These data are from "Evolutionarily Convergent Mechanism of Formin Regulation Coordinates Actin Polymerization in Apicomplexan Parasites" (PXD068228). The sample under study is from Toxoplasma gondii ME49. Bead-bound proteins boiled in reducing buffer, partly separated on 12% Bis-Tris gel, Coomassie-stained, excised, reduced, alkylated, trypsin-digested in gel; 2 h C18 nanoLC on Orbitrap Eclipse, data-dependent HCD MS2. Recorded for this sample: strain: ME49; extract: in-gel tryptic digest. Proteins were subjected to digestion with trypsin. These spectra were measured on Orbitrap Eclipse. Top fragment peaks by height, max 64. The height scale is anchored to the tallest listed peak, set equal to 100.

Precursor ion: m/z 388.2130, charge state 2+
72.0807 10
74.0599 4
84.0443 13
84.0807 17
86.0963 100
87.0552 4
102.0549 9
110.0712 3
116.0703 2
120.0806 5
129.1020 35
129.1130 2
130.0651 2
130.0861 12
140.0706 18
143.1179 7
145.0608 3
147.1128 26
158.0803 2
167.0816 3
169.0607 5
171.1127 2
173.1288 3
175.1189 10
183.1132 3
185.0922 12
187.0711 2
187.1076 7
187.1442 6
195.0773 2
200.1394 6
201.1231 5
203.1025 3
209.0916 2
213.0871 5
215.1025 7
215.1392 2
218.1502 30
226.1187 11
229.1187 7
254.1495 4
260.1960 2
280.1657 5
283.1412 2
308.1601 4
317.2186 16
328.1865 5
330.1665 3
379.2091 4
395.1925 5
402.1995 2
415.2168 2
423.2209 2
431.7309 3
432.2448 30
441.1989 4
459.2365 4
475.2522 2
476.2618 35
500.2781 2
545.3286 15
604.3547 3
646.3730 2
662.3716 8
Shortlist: {"ETLDVAK": 0.99}
Modifications: none
Precursor error: -1.1 ppm
Explained intensity: 69%
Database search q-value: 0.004
From protein: Uncharacterized protein (TGME49_250820, A0A125YIE5)
Taxon: Toxoplasma gondii
What each peak is: 147.1128 -> y1, 218.1502 -> y2, 317.2186 -> y3, 432.2448 -> y4, 545.3286 -> y5, 646.3730 -> y6, 129.1020 -> y1-H2O, 130.0861 -> y1-NH3, 200.1394 -> y2-H2O, 201.1231 -> y2-NH3, 415.2168 -> y4-NH3, 213.0871 -> b2-H2O, 441.1989 -> b4-H2O, 102.0549 -> a1, 203.1025 -> a2, 379.2091 -> prec-H2O^2, 143.1179 -> int(VA-CO), 171.1127 -> int(VA), 187.1076 -> int(DV-CO), 187.1442 -> int(TL-CO), 215.1025 -> int(DV), 215.1392 -> int(TL), 229.1187 -> int(LD), 328.1865 -> int(LDV), 330.1665 -> int(TLD), 72.0807 -> imm V, 74.0599 -> imm T, 84.0443 -> imm E-H2O, 84.0807 -> imm K-NH3, 86.0963 -> imm L/I